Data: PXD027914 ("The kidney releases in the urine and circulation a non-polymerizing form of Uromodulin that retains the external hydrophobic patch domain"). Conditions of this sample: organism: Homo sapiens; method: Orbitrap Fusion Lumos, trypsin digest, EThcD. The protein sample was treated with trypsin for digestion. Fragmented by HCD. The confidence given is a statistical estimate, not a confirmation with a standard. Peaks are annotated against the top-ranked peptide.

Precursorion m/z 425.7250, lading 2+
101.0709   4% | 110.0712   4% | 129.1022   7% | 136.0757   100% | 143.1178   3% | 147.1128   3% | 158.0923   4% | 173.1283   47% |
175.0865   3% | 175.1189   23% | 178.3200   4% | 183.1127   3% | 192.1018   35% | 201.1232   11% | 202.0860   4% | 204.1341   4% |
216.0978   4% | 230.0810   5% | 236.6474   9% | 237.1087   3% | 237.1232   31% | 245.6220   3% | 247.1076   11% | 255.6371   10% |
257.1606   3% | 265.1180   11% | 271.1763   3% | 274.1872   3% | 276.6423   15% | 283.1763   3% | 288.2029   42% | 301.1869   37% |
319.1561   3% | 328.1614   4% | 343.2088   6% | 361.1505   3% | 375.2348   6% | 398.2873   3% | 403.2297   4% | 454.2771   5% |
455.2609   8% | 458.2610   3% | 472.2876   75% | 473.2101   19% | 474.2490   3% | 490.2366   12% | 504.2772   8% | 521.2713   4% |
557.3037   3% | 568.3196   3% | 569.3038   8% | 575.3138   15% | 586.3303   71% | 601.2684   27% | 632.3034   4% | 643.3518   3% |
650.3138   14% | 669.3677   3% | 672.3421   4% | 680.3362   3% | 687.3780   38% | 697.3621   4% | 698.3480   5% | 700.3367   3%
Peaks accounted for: 175.1189 = y1 +R, 274.1872 = y2 +V, 375.2348 = y3 +T, 472.2876 = y4 +P, 236.6474 = y4(2+), 586.3303 = y5 +N, 687.3780 = y6 +T, 265.1180 = b2 +YT, 158.0923 = y1-NH3, 257.1606 = y2-NH3, 454.2771 = y4-H2O, 455.2609 = y4-NH3, 568.3196 = y5-H2O, 569.3038 = y5-NH3, 669.3677 = y6-H2O, 247.1076 = b2-H2O, 361.1505 = b3-H2O, 237.1232 = a2, 173.1283 = internal TV-CO, 183.1127 = internal TV-H2O, 201.1232 = internal TV, 216.0978 = internal TN, 136.0757 = Y immonium
Leading candidate: YTNPTVR
How sure: firm, 99%
Modified residues: none | Intensity explained: 58% | Cleavages seen: 6 of 6 | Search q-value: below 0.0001
Further peaks fit a co-eluting peptide: SRNDQVATDIR, charge 3, m/z 425.55; its peaks: 288.2029 = y2, 403.2297 = y3, 473.2101 = b4, 504.2772 = y4, 575.3138 = y5, 601.2684 = b5, 700.3367 = b6